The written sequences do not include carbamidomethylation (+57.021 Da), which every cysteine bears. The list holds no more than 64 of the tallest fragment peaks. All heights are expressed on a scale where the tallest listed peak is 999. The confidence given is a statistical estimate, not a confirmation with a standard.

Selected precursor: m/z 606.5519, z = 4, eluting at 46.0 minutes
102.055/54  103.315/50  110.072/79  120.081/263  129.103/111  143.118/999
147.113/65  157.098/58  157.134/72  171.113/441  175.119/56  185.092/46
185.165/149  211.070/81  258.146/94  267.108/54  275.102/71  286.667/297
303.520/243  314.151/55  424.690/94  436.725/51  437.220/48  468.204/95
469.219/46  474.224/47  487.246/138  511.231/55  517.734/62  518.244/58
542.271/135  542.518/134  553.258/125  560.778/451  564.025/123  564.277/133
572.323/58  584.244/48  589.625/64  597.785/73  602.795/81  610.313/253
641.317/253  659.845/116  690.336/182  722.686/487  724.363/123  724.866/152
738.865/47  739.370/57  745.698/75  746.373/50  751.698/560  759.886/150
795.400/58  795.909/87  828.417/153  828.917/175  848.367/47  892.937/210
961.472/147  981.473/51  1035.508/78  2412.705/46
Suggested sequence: GISPFHEHAEVVFTANDSGPRR
How sure: 0.99
Modifications: none
Calculated mass: 2422.1778 Da
Intensity explained: 77%
Cleavages seen: 15 of 21
From protein: Transthyretin (TTR, P02766)
Location: 103-124
Protein's organism: Homo sapiens
Observed mass: 2422.178 Da
Residues the ladder does not order: G1-I2, A15-D17, S18-R21
Assigned peaks:
imm(E): 102.06
imm(H): 110.07
imm(F): 120.08
a2: 143.12
internal-SP-CO: 157.10
b2: 171.11
y1: 175.12
internal-SP: 185.09
b3: 258.15
internal-HE: 267.11
y5++: 286.67
y8++: 436.73
internal-SPFH: 469.22
y9++: 487.25
internal-PFHE: 511.23
y19++++: 542.27
y19++++ 13C: 542.52
b10++: 553.26
y10++: 560.78
y20++++: 564.03
y20++++ 13C: 564.28
y5: 572.32
b11++: 602.80
y11++: 610.31
y17+++: 641.32
y12++: 659.85
y18+++: 690.34
y19+++: 722.69
y13++: 724.36
y13++ 13C: 724.87
y20+++: 751.70
y14++: 759.89
y15++: 828.42
y15++ 13C: 828.92
y16++: 892.94
y17++: 961.47

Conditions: The origin of the sample is Homo sapiens. Digestion was done with trypsin. Ions fragmented via HCD.